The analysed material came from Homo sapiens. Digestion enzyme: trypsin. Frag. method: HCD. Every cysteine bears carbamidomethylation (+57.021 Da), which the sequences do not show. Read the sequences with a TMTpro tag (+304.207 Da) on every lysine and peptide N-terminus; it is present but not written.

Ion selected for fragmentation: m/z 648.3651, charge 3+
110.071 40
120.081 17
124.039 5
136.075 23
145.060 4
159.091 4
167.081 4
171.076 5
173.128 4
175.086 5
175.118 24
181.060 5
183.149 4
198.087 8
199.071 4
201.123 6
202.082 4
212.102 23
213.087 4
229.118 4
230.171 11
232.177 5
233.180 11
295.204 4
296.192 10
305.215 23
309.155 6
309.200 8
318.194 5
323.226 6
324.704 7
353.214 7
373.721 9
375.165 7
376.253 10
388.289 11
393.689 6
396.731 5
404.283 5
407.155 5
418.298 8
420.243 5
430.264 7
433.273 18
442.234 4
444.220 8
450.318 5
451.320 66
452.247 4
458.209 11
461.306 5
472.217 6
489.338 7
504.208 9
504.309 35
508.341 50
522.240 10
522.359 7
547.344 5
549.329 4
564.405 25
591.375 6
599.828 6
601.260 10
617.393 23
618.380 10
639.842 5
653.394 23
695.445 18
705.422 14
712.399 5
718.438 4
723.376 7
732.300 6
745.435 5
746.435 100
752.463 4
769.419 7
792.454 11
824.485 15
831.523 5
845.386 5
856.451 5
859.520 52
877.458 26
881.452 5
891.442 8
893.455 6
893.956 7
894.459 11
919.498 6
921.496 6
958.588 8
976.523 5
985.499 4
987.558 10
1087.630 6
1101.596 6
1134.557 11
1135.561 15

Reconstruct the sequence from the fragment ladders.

The neutral mass calculated from the precursor m/z 648.3651 and charge 3+ is 1942.073 Da.

y ions: C-terminus first, starting mass water plus a proton (19.018):
y1 451.320: +432.302 = K(+304.21)
y2 508.341: +57.021 = G
y4 712.399: +204.058 = maybe G + M(+15.99); order not shown
y5 769.419: +57.020 = G
y6 856.451: +87.032 = S
y7 985.499: +129.048 = E
Difference between MH+ and the last y ion: 957.58 = residues not identified by this step

b-ion series, N-terminus onward, starting at 1.007 (a proton):
b1 433.273: +432.266 = Q with the terminal +304.21
b2 504.309: +71.036 = A
b3 617.393: +113.084 = L/I
b4 746.435: +129.042 = E
b5 859.520: +113.085 = L/I
b6 958.588: +99.068 = V
b7 1087.630: +129.042 = E

What the steps support is QALELVESG<gap 204.058>GK; they leave the rest open. Each L may be isoleucine.

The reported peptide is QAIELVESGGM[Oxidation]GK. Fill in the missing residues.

- GM[Oxidation]: calculated 204.057, observed 204.058
The whole peptide comes to 1942.069 Da, against 1942.073 measured.

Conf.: 99%
Ions assigned: 746.435 -> b4, 451.320 -> y1, 859.520 -> b5, 508.341 -> y2, 504.309 -> b2, 617.393 -> b3, 305.215 -> whole tag, 433.273 -> b1, 705.422 -> y5-CH4SO, 792.454 -> y6-CH4SO, 958.588 -> b6, 769.419 -> y5, 921.496 -> y7-CH4SO, 1087.630 -> b7, 591.375 -> y3-CH4SO, 712.399 -> y4, 856.451 -> y6, 831.523 -> a5, 718.438 -> a4, 202.082 -> internal-SGG, 985.499 -> y7